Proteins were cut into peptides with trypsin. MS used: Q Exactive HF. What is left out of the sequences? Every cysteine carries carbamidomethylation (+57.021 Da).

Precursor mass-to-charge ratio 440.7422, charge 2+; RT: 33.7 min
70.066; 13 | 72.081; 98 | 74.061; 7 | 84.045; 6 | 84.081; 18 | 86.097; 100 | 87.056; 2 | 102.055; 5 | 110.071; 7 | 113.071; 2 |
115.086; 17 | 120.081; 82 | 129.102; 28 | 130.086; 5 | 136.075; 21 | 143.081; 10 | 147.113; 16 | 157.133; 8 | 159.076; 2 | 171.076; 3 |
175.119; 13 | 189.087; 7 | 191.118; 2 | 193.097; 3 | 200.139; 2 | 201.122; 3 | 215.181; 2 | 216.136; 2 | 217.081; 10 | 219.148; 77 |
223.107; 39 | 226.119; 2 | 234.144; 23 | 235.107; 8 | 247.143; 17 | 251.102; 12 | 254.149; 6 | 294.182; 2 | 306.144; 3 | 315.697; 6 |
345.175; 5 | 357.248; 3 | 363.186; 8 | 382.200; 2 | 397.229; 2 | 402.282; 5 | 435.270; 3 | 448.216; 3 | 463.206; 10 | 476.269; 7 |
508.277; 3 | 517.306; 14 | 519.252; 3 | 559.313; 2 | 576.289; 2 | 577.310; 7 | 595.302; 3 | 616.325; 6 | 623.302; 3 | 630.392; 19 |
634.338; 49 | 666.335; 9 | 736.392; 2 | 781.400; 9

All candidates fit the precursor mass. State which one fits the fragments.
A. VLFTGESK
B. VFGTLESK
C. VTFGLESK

VFGTLESK, candidate B. Matched b and y ions by option: 4 for A, 8 for B and 6 for C.

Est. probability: 0.99
Identified fragments: 86.10 -> Imm-L/I, 72.08 -> Imm-V, 120.08 -> Imm-F, 219.15 -> a2, 634.34 -> y6, 129.10 -> y1-H2O, 234.14 -> y2, 84.08 -> Imm-K-NH3, 247.14 -> b2, 147.11 -> y1, 217.08 -> internal ES, 781.40 -> y7, 363.19 -> y3, 189.09 -> internal ES-CO, 74.06 -> Imm-T, 476.27 -> y4, 577.31 -> y5, 616.33 -> y6-H2O, 84.05 -> Imm-E-H2O, 130.09 -> y1-NH3, 345.18 -> y3-H2O, 102.06 -> Imm-E, 306.14 -> internal FGT, 382.20 -> y7-H2O++, 216.14 -> y2-H2O, 159.08 -> internal GT